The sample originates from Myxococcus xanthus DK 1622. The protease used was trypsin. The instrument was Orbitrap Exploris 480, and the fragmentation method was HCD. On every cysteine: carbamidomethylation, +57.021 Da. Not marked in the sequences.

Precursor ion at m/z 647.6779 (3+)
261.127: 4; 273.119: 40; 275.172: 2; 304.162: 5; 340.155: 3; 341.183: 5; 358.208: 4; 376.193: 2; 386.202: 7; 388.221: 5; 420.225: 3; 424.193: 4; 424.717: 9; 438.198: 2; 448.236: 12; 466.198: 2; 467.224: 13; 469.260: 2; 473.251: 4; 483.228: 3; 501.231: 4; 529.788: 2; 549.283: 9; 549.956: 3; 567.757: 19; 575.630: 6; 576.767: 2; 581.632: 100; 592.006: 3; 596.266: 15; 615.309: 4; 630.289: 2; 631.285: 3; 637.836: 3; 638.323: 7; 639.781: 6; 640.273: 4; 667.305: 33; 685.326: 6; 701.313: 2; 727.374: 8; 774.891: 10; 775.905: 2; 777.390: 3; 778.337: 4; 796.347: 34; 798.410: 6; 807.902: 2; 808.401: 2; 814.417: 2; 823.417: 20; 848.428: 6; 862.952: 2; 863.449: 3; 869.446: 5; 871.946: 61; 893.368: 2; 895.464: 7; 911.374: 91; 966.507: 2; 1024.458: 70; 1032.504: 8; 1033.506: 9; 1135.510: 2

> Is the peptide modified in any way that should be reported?
The answer is no.

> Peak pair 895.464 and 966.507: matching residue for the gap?
The difference is 71.043, which corresponds to alanine (A), residue mass 71.037.

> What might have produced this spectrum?
VVPPPREAEAPLSEGHGAK
Reliability: high, 99%
Other contenders: nothing close

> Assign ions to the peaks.
581.632 y17+++, 871.946 y17++, 823.417 y16++, 448.236 y9++, 774.891 y15++, 549.283 y16+++, 895.464 y9+, 685.326 y7+, 798.410 y8+, 863.449 y17-H2O++ isotope, 862.952 y17-H2O++, 275.172 y3+, 966.507 y10+, 814.417 y16-H2O++
Probably co-isolated: M(ox)IYAAPNQPGSK/2 at m/z 646.82, with 261.127 b2+, 388.221 y4+, 424.193 b3+, 727.374 y7+, 869.446 y9+